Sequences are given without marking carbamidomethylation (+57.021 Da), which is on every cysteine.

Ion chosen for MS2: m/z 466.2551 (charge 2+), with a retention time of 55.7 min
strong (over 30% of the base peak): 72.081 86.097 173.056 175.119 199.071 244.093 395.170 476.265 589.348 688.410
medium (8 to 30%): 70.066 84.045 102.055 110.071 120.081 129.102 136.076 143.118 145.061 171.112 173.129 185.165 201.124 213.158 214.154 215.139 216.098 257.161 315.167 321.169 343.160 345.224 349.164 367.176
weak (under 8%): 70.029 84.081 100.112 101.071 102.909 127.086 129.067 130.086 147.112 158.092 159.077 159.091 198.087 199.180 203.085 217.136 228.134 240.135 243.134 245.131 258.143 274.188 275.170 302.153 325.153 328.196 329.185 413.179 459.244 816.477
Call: N(+0.98)GAVIMAVR
Posterior probability: 99%
PTMs: deamidation on N1
Calculated mass: 930.4957 Da
Mass error: -0.0 ppm
Intensity explained: 64%
Cleavages seen: 8 of 8
Observed mass: 930.496 Da
Residues the ladder does not order: none
Peak labels: 175.119 = y1, 274.188 = y2, 345.224 = y3, 476.265 = y4, 589.348 = y5, 816.477 = y8, 173.056 = b2, 244.093 = b3, 343.160 = b4, 158.092 = y1-NH3, 257.161 = y2-NH3, 328.196 = y3-NH3, 325.153 = b4-H2O, 145.061 = a2, 216.098 = a3, 315.167 = a4, 101.071 = internal-GA-CO, 129.067 = internal-GA, 143.118 = internal-AV-CO, 171.112 = internal-AV, 185.165 = internal-VI-CO, 203.085 = internal-MA, 213.158 = internal-VI, 217.136 = internal-IM-CO, 228.134 = internal-GAV, 245.131 = internal-IM, 302.153 = internal-MAV, 72.081 = immonium V, 86.097 = immonium L/I

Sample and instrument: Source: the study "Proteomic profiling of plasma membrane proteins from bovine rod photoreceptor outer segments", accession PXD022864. Organisms in this study: Bos taurus and Mus musculus. Sample details: material: retina serial section; section number: 4. Peptides were generated by digestion with trypsin. The spectra come from Q Exactive HF, and fragmentation was by HCD.